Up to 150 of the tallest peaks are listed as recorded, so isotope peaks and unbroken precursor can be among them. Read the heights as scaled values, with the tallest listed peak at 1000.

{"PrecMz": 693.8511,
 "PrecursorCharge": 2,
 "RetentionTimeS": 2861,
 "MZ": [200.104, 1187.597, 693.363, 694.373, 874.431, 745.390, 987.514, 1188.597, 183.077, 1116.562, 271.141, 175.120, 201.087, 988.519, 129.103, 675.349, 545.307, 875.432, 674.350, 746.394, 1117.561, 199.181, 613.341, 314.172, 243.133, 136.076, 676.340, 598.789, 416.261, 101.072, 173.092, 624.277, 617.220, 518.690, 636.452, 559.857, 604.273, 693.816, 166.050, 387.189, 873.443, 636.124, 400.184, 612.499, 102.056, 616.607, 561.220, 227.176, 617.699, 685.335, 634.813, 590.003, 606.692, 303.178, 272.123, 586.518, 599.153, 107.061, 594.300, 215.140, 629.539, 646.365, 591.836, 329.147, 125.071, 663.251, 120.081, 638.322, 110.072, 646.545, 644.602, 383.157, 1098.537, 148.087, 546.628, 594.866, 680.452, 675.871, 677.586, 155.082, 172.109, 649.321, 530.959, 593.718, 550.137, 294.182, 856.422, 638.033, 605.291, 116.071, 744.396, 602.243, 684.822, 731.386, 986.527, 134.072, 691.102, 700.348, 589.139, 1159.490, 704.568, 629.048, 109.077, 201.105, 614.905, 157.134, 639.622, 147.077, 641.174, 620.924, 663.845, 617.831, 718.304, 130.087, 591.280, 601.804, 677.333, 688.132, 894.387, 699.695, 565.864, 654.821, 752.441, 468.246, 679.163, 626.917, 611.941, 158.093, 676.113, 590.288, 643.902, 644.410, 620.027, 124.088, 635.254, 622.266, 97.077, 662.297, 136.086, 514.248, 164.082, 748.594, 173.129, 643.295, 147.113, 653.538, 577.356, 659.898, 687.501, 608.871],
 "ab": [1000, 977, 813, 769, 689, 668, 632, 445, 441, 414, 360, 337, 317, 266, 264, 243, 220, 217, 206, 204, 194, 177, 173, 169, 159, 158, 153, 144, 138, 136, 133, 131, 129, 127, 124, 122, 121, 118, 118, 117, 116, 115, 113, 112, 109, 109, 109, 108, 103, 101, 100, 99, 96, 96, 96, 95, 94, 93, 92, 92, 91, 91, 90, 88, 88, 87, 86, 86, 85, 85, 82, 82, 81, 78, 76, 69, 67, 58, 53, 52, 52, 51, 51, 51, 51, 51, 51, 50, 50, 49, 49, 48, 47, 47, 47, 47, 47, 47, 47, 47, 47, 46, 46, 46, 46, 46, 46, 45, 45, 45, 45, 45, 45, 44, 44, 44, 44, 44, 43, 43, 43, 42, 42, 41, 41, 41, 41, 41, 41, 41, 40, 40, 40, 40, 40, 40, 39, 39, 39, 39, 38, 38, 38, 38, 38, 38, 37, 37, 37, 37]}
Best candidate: AQAELEAQ(deam)ELQR (confidence 0.99)
Mods: deamidation on Q8 | Mass error: +6.5 ppm | Explained intensity: 50% | Bonds covered: 10 of 11 | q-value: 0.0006 | Protein: Plectin (Plec, Q9QXS1) | Residues: 1529-1540 | Stretches of unproven order: A1-Q2
Ion assignments: 200.104 (b2) | 1187.597 (y10) | 874.431 (y7) | 745.390 (y6) | 987.514 (y8) | 1188.597 (y10 13C) | 183.077 (b2-NH3) | 1116.562 (y9) | 271.141 (b3) | 175.120 (y1) | 201.087 (int AE) | 988.519 (y8 13C) | 545.307 (y4) | 875.432 (y7 13C) | 674.350 (y5) | 746.394 (y6 13C) | 1117.561 (y9 13C) | 314.172 (int AEL) | 243.133 (int EL) | 416.261 (y3) | 101.072 (imm Q) | 173.092 (int AE-CO) | 400.184 (b4) | 102.056 (imm E) | 685.335 (prec-NH3^2+) | 303.178 (y2) | 594.300 (y10^2+) | 215.140 (int EL-CO) | 329.147 (int QAE) | 383.157 (b4-NH3) | 1098.537 (y9-H2O) | 172.109 (a2) | 649.321 (y11-H2O^2+) | 856.422 (y7-H2O) | 201.105 (b2 13C) | 158.093 (y1-NH3)

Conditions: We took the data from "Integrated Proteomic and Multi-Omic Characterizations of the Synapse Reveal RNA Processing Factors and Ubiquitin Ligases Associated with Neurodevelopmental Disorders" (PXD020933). Species in the dataset: Homo sapiens and Mus musculus. The sample: material: cortex; genotype: wild type; treatment: immunoprecipitation with anti-CUL3; time: adult; extract: immunoprecipitate. The protein sample was treated with trypsin for digestion. MS instrument: Q Exactive | fragmentation: HCD.